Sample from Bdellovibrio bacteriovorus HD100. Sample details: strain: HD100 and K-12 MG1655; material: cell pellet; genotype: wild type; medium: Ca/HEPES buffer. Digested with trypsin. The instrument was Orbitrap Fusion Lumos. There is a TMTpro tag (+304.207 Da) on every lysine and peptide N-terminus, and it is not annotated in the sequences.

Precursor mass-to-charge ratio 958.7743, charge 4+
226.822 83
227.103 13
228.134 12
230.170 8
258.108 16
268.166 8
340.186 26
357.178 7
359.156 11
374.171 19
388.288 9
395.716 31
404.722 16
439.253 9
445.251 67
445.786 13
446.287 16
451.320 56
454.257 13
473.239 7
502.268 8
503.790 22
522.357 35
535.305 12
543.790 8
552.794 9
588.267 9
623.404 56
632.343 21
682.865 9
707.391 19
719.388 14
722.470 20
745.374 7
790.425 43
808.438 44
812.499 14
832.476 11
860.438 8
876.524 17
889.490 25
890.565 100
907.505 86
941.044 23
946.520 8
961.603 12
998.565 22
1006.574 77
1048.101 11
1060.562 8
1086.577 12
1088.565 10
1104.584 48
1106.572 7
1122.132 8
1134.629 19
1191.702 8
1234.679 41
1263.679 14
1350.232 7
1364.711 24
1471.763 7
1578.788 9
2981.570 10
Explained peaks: 451.32 (y1 +K); 522.36 (y2 +A); 623.40 (y3 +T); 722.47 (y4 +V); 890.57 (y6 +PA); 445.79 (y6++); 961.60 (y7 +A); 1191.70 (y9 +ET); 812.50 (y10++ +K); 876.52 (y12++ +GA); 941.04 (y13++ +E); 998.57 (y14++ +D); 1048.10 (y15++ +V); 1234.68 (y18++ +PEF); 535.31 (b2 +TE); 707.39 (b4 +TA); 808.44 (b5 +T); 907.51 (b6 +V); 1006.57 (b7 +V); 1134.63 (b8 +Q); 1263.68 (b9 +E); 1364.71 (b10 +T); 1471.76 (b22++); 790.43 (b5-H2O); 889.49 (b6-H2O); 227.10 (internal PE); 228.13 (internal VQ); 258.11 (internal QE); 268.17 (internal PAV); 357.18 (internal VQE); 359.16 (internal QET); 374.17 (internal PEF); 473.24 (internal PEFV); 588.27 (internal PEFVD)
Assignment: TETATVVQETPEFVDEGAKETAPAVTAK
P(correct): 99%
Molecular formula: C150[13C]21H278N34[15N]6O57
Monoisotopic mass: 3831.0611 Da
Precursor error: +1.8 ppm
Explained intensity: 63%
Bonds covered: 20 of 27
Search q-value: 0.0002
Organism: Bdellovibrio bacteriovorus
Order taken from the database: T1-E2, T3-A4, P11-F13, G17-A18, E20-T21, P23-A24